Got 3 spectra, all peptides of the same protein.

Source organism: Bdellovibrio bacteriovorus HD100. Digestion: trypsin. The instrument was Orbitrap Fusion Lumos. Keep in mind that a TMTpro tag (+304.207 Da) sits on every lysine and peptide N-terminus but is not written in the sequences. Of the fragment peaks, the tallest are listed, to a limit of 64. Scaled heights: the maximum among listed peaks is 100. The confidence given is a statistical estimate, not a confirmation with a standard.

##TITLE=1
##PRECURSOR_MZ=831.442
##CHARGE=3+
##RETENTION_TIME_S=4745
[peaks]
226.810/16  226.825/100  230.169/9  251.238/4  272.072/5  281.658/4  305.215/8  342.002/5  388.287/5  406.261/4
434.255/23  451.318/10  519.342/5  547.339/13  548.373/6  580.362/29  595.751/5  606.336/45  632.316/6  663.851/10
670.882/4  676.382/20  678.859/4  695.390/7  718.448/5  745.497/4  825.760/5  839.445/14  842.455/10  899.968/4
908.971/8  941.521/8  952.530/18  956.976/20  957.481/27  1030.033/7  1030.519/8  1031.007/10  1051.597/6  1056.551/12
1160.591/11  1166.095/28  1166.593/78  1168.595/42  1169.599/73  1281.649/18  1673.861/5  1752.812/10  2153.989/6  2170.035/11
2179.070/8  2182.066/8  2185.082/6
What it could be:
  EIEYLVDDNRVFDEK: firm, 99%
Ions assigned:
  305.215 intact tag
  406.261 a1
  434.255 b1
  451.318 y1
  519.342 a2
  547.339 b2
  580.362 y2
  606.336 y7(2+)
  663.851 y8(2+)
  676.382 b3
  695.390 y3
  825.760 precursor-NH3(3+)
  839.445 b4
  842.455 y4
  899.968 y12-H2O(2+)
  908.971 y12(2+)
  941.521 y5
  952.530 b5
  956.976 b13(2+)
  957.481 b13(2+) 13C
  1030.033 y14(2+)
  1051.597 b6
  1281.649 b8

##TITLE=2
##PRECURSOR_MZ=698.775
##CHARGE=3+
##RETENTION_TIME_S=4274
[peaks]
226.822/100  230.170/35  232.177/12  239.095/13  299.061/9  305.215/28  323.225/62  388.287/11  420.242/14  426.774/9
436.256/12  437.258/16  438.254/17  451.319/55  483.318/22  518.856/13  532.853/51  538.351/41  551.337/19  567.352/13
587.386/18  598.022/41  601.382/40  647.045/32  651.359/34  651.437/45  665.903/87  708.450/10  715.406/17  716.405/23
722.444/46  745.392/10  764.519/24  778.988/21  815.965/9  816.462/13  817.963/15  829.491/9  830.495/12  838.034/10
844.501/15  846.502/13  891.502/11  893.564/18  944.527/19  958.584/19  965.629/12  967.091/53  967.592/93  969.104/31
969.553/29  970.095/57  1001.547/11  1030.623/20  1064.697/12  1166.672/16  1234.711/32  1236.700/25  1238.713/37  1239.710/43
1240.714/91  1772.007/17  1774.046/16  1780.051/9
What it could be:
  DKLVHEILSK: firm, 99%
Ions assigned:
  305.215 intact tag
  420.242 b1
  426.774 b2(2+)
  451.319 y1
  483.318 b3(2+)
  532.853 b4(2+)
  538.351 y2
  601.382 b5(2+)
  651.437 y3
  665.903 b6(2+)
  722.444 b7(2+)
  764.519 y4
  778.988 b8(2+)
  893.564 y5
  965.629 b3
  1030.623 y6
  1064.697 b4

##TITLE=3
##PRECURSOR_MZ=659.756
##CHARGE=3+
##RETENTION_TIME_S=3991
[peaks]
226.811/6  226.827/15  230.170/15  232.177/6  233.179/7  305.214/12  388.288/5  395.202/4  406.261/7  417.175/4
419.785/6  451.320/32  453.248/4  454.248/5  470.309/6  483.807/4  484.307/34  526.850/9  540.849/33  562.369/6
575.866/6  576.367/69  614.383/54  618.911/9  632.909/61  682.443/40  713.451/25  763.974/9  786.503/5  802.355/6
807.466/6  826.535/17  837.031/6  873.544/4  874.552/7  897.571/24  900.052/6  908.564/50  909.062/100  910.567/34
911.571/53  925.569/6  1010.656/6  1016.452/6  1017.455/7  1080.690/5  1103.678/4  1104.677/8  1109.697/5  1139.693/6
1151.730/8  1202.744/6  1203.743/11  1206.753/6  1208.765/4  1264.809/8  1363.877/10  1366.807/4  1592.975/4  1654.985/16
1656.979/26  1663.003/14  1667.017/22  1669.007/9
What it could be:
  TKEIALVYK: firm, 99%
Ions assigned:
  305.214 intact tag
  406.261 b1
  419.785 b2(2+)
  451.320 y1
  484.307 b3(2+)
  540.849 b4(2+)
  576.367 b5(2+)
  614.383 y2
  632.909 b6(2+)
  682.443 b7(2+)
  713.451 y3
  763.974 b8(2+)
  786.503 y8(2+)
  826.535 y4
  897.571 y5
  1010.656 y6
  1080.690 b4
  1139.693 y7
  1151.730 b5
  1264.809 b6
  1363.877 b7

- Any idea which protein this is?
  Uncharacterized protein (Bd2680, Q6MJT8).